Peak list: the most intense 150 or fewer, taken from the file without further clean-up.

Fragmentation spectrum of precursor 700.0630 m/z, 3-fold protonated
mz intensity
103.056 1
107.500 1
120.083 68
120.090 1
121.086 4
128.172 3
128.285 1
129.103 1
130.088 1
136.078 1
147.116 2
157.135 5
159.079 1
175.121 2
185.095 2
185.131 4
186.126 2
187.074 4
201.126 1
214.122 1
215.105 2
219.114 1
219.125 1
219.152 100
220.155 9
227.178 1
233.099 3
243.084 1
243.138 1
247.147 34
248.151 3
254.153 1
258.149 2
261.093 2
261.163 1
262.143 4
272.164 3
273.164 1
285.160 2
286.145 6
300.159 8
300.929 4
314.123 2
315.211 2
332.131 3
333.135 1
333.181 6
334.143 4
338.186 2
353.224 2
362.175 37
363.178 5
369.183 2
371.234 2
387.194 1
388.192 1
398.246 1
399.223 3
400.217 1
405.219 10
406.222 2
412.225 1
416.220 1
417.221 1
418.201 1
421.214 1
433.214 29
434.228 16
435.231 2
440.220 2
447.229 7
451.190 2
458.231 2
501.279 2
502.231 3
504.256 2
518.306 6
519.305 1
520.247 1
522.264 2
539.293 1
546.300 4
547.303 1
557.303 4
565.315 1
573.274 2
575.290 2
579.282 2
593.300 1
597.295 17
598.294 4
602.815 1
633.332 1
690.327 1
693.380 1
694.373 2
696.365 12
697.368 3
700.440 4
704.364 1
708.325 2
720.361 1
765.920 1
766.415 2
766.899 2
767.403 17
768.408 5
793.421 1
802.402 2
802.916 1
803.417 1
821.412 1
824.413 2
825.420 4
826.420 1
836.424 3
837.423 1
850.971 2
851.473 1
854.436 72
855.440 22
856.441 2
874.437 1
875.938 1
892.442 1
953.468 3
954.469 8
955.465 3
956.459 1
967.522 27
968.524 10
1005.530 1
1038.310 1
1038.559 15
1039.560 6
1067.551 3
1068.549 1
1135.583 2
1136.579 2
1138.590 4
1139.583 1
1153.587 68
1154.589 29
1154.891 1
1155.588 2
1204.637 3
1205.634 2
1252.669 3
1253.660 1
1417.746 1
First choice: LAGGVAVINVGAATETELKER (highly likely, 90%)
Formula: C90H156N26O31; Mass error: +11.5 ppm; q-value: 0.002
Fragment annotation: a2 157.135, y1 175.121, b2 185.131, b5 398.246, y11++ 602.815, y14++ 765.920, y14++ iso1 766.415, y16++ 850.971, y16++ iso1 851.473, y8 1005.530, y11 1204.637, y11 iso1 1205.634, y13 1417.746
Apparently also in the isolation window: FVDAISAVYTADK [z=2] - y1 147.116, b2 247.147, y2 262.143, y3 333.181, b3 362.175, b4 433.214, y4 434.228, b5 546.300, y5 597.295, b6 633.332, y6 696.365, y7 767.403, y8 854.436, y9 967.522, y10 1038.559, b10 1067.551, b11 1138.590, y11 1153.587

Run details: Sample conditions: material: bacterial cells; medium: meat simulation medium; time: exponential growth phase. Proteolytic enzyme: trypsin. How were the spectra acquired? On Q Exactive HF-X, using HCD.